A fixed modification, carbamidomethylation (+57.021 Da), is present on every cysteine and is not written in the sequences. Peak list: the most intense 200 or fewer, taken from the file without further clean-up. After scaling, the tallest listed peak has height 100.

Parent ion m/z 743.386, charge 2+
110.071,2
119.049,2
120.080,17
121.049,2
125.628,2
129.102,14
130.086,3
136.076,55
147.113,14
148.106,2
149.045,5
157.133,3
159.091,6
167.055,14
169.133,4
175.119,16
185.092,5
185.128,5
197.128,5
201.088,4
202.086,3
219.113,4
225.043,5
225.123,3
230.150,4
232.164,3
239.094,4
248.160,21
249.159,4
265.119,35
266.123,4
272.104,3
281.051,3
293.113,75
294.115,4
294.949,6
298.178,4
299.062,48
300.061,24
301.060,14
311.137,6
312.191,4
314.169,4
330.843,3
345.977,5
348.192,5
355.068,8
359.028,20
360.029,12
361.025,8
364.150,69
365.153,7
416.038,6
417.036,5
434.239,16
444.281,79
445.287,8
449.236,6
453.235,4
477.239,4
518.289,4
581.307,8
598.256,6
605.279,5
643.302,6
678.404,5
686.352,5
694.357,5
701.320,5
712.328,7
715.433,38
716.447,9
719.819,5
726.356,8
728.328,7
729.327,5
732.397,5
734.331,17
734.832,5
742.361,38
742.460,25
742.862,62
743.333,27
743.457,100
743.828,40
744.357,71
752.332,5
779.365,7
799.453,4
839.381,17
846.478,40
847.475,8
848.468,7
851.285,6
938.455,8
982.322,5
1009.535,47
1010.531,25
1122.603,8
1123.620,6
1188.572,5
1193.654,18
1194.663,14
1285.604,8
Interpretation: YEALYMGTLPVTK
Match confidence: 99%
Runners-up: none found
Modified residues: none
Monoisotopic mass: 1484.7585 Da
Explained intensity: 42%
Bonds covered: 8 of 12
Source protein: Amyloid-beta A4 precursor protein-binding family B member 3 (APBB3, O95704)
Measured neutral mass: 1484.757 Da
Stretches of unproven order: Y1-E2, G7-L9, P10-V11
Ions assigned:
ion	m/z
y1	147.11
y2	248.16
y4	444.28
y7	715.43
y8	846.48
y9	1009.54
y11	1193.65
b2	293.11
b3	364.15
b4	477.24
y1-H2O	129.10
y1-NH3	130.09
y2-H2O	230.15
a2	265.12
a4	449.24
AL-CO internal	157.13
PV-CO internal	169.13
AL internal	185.13
PV internal	197.13
EA internal	201.09
PVT internal	298.18
TLP internal	312.19
EAL internal	314.17
ALY internal	348.19
Imm-Y	136.08
a2 isotope	266.12
b2 isotope	294.12
b3 isotope	365.15
y4 isotope	445.29
y8 isotope	847.48
y9 isotope	1010.53
y11 isotope	1194.66

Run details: The analysed material came from Homo sapiens. The peptides come from proteins digested with trypsin. Fragmented by HCD.